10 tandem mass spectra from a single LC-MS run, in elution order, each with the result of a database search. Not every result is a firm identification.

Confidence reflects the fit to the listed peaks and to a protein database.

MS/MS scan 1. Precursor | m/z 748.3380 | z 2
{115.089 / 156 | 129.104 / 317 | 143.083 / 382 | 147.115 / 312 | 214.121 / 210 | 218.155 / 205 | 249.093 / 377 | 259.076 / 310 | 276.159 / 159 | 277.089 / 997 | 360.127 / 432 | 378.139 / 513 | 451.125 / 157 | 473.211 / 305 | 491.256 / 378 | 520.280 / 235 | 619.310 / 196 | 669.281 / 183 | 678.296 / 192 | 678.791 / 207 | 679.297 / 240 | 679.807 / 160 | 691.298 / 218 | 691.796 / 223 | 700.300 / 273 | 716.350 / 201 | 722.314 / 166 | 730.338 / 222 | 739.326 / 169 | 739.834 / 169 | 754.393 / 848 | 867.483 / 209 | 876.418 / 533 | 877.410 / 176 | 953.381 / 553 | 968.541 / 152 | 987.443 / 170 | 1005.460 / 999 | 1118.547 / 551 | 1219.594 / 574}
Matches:
1) M[Oxidation]ETIEEQQSQEK	0.90
Formula: C59H98N16O27S
Explained intensity: 56%
Protein: Cadmium-translocating P-type ATPase (cadA, A0ABS7V426)
Order not shown by the fragments: M1-E2, E6-Q7, S9-Q10
Assigned peaks: 129.104 -> y1-H2O, 147.115 -> y1, 249.093 -> a2, 259.076 -> b2-H2O, 276.159 -> y2, 277.089 -> b2, 360.127 -> b3-H2O, 378.139 -> b3, 473.211 -> b4-H2O, 491.256 -> y4, 619.310 -> y5, 739.834 -> precursor-NH3²⁺, 876.418 -> y7, 987.443 -> y8-H2O, 1005.460 -> y8, 1118.547 -> y9, 1219.594 -> y10

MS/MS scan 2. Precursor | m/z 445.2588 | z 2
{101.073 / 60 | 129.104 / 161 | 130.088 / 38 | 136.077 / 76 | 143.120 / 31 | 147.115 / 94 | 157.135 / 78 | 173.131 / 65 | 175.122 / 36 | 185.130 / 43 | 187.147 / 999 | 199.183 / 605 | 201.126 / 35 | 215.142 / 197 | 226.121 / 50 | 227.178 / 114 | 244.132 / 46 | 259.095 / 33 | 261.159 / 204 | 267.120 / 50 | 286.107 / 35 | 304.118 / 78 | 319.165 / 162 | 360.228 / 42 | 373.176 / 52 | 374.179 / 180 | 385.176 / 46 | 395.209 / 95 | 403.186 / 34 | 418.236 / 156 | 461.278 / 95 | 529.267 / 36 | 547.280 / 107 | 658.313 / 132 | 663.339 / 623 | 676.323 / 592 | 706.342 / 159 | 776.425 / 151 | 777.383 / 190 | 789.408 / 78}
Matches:
1) IISDTVNK	0.99
Formula: C38H68N10O14
Explained intensity: 38%
Protein: Bacteriocin immunity protein (KII88_04630, A0AB35FYX0)
Order not shown by the fragments: S3-D4
Assigned peaks: 129.104 -> y1-H2O, 130.088 -> y1-NH3, 147.115 -> y1, 199.183 -> a2, 227.178 -> b2, 244.132 -> y2-NH3, 261.159 -> y2, 286.107 -> internal SDT-H2O, 304.118 -> internal SDT, 360.228 -> y3, 403.186 -> internal SDTV, 461.278 -> y4, 663.339 -> y6, 776.425 -> y7

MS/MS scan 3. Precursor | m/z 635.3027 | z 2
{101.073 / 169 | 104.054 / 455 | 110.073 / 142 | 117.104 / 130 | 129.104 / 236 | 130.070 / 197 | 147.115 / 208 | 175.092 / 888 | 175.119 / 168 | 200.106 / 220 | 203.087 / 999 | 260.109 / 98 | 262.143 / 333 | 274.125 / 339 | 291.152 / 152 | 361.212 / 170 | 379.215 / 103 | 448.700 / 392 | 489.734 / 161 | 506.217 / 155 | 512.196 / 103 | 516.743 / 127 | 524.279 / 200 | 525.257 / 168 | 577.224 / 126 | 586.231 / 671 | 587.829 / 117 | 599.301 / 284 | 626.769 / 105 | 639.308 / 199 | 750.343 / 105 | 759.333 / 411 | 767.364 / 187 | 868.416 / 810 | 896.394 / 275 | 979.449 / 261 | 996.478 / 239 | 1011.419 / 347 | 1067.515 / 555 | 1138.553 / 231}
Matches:
1) MAAQTQDYVDK	0.99
Formula: C53H84N14O20S
Explained intensity: 63%
Protein: LTA synthase family protein (KII88_01735, A0AB35FXG1)
Order not shown by the fragments: none
Assigned peaks: 101.073 -> immonium Q, 104.054 -> immonium M, 129.104 -> y1-H2O, 147.115 -> y1, 175.092 -> a2, 200.106 -> internal AQ, 203.087 -> b2, 262.143 -> y2, 274.125 -> b3, 361.212 -> y3, 489.734 -> y8-H2O²⁺, 524.279 -> y4, 525.257 -> y9-H2O²⁺, 639.308 -> y5, 750.343 -> y6-NH3, 767.364 -> y6, 868.416 -> y7, 979.449 -> y8-NH3, 996.478 -> y8, 1067.515 -> y9, 1138.553 -> y10

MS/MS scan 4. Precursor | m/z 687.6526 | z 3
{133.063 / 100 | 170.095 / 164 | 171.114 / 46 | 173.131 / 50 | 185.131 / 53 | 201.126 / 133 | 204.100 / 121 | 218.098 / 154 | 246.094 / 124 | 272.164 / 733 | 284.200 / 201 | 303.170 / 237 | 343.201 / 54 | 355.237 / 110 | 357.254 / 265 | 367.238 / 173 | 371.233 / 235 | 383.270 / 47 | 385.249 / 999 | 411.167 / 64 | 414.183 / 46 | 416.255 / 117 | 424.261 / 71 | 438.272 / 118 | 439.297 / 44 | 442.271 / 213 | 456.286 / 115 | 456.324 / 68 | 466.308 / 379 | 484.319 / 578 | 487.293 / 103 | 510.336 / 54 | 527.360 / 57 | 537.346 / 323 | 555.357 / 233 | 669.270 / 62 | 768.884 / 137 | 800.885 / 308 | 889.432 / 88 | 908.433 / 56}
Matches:
1) NMTNPPQHM[Oxidation]AEQLGFSDK	0.60
Assigned peaks: 218.098 -> a2, 246.094 -> b2, 800.885 -> y14²⁺, 908.433 -> y16²⁺

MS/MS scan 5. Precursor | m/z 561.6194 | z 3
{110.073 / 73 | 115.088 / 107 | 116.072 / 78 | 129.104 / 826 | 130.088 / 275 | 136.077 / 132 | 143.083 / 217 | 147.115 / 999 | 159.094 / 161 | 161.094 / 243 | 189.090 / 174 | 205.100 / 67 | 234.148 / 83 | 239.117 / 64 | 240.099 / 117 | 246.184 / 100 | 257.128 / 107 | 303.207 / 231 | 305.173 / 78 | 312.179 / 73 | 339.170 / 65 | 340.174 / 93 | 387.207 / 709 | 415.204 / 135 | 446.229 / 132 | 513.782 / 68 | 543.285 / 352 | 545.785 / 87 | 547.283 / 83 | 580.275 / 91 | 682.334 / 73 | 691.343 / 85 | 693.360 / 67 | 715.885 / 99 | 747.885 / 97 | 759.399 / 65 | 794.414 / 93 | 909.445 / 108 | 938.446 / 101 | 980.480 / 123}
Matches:
1) TSLYQHGTLAM[Oxidation]LM[Oxidation]GK	0.90
Formula: C72H119N19O23S2
Explained intensity: 47%
Order not shown by the fragments: T1-S2, Y4-Q5, H6-L9, A10-G14
Assigned peaks: 110.073 -> immonium H, 129.104 -> y1-H2O, 130.088 -> y1-NH3, 136.077 -> immonium Y, 147.115 -> y1, 161.094 -> a2, 189.090 -> b2, 513.782 -> y10-CH4SO²⁺, 545.785 -> y10²⁺, 682.334 -> y6, 691.343 -> y12²⁺, 715.885 -> y13-CH4SO²⁺, 747.885 -> y13²⁺
Likely also present: AAADTLEFER/2 at m/z 561.78, with 143.083 -> b2, 543.285 -> b6, 794.414 -> y6, 909.445 -> y7, 980.480 -> y8

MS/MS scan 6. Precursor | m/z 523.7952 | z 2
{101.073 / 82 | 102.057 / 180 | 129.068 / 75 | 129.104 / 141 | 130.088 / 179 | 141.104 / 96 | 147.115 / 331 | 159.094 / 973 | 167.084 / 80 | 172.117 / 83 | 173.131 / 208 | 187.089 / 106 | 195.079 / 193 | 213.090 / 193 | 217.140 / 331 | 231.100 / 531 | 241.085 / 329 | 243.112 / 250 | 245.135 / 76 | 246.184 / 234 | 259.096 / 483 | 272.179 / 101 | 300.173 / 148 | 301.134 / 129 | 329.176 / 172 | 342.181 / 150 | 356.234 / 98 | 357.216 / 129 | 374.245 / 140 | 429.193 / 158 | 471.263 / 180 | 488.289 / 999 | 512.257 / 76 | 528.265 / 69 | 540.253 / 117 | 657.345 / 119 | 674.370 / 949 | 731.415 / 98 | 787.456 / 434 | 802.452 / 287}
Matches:
1) MIASLVQER	0.55
Assigned peaks: 217.140 -> a2, 245.135 -> b2, 731.415 -> y6, 802.452 -> y7

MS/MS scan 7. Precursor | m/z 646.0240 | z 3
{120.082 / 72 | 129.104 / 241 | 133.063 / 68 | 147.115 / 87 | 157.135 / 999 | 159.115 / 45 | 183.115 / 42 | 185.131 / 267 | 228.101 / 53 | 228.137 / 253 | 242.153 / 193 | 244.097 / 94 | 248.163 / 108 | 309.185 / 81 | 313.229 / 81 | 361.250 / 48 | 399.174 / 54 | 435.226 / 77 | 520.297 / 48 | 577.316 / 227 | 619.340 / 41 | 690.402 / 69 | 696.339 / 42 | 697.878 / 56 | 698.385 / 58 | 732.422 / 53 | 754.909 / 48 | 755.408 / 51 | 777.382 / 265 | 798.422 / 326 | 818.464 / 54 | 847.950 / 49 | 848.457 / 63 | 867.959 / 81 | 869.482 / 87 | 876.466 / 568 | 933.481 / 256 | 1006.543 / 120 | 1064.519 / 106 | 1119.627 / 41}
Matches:
1) AIGVSNFQIHHLEELTK	0.99
Formula: C87H138N24O26
Explained intensity: 66%
Protein: Aldo/keto reductase (KII88_05020, A0AB35FZR9)
Order not shown by the fragments: A1-I2, F7-Q8
Assigned peaks: 120.082 -> immonium F, 129.104 -> y1-H2O, 147.115 -> y1, 157.135 -> a2, 185.131 -> b2, 242.153 -> b3, 248.163 -> y2, 361.250 -> y3, 619.340 -> y5, 697.878 -> y11²⁺, 698.385 -> y11²⁺ isotope, 732.422 -> y6, 754.909 -> y12²⁺, 755.408 -> y12²⁺ isotope, 798.422 -> y13²⁺, 847.950 -> y14²⁺, 848.457 -> y14²⁺ isotope, 867.959 -> y15-NH3²⁺, 869.482 -> y7, 876.466 -> y15²⁺, 1006.543 -> y8, 1119.627 -> y9

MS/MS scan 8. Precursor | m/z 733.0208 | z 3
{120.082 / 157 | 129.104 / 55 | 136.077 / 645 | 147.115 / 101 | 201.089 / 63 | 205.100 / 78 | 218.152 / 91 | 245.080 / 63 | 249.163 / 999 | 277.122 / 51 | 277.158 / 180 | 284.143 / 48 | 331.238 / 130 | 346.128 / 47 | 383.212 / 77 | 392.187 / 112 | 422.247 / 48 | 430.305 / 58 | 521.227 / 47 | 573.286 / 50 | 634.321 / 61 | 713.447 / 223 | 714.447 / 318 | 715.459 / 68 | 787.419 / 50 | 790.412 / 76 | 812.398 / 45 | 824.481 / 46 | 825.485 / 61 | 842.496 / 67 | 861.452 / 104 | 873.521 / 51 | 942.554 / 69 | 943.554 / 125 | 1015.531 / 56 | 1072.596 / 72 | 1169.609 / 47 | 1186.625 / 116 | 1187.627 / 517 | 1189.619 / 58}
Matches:
1) FGAEYGFGTVENIEIDGHNK	0.60
Assigned peaks: 120.082 -> immonium F, 136.077 -> immonium Y, 147.115 -> y1, 205.100 -> b2, 277.122 -> y5-NH3²⁺, 634.321 -> y11²⁺, 812.398 -> y7

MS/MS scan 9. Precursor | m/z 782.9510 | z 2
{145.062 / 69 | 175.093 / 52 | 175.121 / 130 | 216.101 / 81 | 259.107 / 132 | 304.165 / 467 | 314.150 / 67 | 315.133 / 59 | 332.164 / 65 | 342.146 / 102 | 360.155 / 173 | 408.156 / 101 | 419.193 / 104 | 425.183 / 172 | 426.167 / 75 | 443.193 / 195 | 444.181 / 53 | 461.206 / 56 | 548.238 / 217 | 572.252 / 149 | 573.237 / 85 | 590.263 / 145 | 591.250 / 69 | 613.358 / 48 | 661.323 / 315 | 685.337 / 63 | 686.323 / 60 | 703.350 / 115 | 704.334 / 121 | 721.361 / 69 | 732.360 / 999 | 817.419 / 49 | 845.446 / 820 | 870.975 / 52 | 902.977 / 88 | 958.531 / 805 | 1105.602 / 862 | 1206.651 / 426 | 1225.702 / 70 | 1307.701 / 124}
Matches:
1) LPEPVDILQQSAVR	0.60
Assigned peaks: 175.121 -> y1, 613.358 -> y11²⁺, 1225.702 -> y11

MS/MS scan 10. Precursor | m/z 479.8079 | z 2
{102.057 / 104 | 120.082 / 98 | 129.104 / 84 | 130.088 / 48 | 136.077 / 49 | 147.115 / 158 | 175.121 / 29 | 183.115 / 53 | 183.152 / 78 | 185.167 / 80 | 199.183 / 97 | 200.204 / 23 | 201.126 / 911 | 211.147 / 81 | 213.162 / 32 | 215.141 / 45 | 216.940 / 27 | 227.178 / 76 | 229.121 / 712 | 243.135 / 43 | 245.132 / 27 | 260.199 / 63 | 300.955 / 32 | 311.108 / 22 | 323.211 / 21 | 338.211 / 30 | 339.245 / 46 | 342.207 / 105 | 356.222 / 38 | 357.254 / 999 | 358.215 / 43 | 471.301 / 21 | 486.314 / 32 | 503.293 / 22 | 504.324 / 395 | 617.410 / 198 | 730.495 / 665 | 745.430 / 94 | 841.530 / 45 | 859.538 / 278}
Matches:
1) VELLFPLK	0.99
Formula: C48H79N9O11
Explained intensity: 92%
Order not shown by the fragments: none
Assigned peaks: 102.057 -> immonium E, 120.082 -> immonium F, 129.104 -> y1-H2O, 130.088 -> y1-NH3, 147.115 -> y1, 183.152 -> internal PL-CO, 199.183 -> internal LL-CO, 201.126 -> a2, 211.147 -> internal PL, 215.141 -> internal EL-CO, 227.178 -> internal LL, 229.121 -> b2, 243.135 -> internal EL, 245.132 -> internal FP, 260.199 -> y2, 338.211 -> internal ELL-H2O, 339.245 -> y3-H2O, 342.207 -> b3, 356.222 -> internal ELL, 357.254 -> y3, 358.215 -> internal LFP, 471.301 -> internal LLFP, 486.314 -> y4-H2O, 503.293 -> internal ELLF, 504.324 -> y4, 617.410 -> y5, 730.495 -> y6, 841.530 -> y7-H2O, 859.538 -> y7

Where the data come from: Sample conditions: material: bacterial cells; medium: meat simulation medium; time: exponential growth phase. Proteins were subjected to digestion with trypsin. Peptides were fragmented with HCD and the spectra were recorded on Q Exactive HF-X.